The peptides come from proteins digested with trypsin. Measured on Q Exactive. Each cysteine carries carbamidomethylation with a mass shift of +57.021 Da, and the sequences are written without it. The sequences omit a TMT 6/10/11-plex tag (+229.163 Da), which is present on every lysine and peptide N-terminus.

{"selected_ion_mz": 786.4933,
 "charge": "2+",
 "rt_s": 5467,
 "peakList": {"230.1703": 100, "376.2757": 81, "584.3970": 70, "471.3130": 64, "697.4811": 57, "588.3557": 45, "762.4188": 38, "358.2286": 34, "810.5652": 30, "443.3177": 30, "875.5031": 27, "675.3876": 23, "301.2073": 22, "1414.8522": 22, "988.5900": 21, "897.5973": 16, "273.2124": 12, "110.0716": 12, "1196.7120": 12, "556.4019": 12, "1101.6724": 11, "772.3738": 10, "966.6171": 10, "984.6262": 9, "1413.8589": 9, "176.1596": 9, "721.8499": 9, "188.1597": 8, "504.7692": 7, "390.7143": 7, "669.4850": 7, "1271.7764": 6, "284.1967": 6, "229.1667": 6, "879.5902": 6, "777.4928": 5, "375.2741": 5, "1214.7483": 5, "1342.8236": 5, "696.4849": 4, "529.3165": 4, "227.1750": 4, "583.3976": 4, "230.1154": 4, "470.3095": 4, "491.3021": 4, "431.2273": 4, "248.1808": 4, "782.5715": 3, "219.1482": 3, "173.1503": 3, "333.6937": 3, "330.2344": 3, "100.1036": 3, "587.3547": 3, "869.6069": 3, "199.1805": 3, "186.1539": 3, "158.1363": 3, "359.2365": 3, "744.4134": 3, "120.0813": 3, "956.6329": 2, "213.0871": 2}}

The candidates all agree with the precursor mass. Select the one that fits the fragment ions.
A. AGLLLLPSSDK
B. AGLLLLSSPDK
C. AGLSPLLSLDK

Which one? B, AGLLLLSSPDK.

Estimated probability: 99%
Peak identities: 199.18 internal-LL-CO; 213.09 internal-PD; 227.18 internal-LL; 230.17 intact tag; 273.21 a1; 284.20 internal-GLL; 301.21 b1; 330.23 a2; 358.23 b2; 376.28 y1; 443.32 a3; 471.31 b3; 491.30 y2; 556.40 a4; 584.40 b4; 588.36 y3; 669.49 a5; 675.39 y4; 697.48 b5; 744.41 y5-H2O; 762.42 y5; 777.49 prec-H2O²⁺; 782.57 a6; 810.57 b6; 869.61 a7; 875.50 y6; 879.59 b7-H2O; 897.60 b7; 956.63 a8; 966.62 b8-H2O; 984.63 b8; 988.59 y7; 1101.67 y8; 1196.71 b10; 1214.75 y9; 1271.78 y10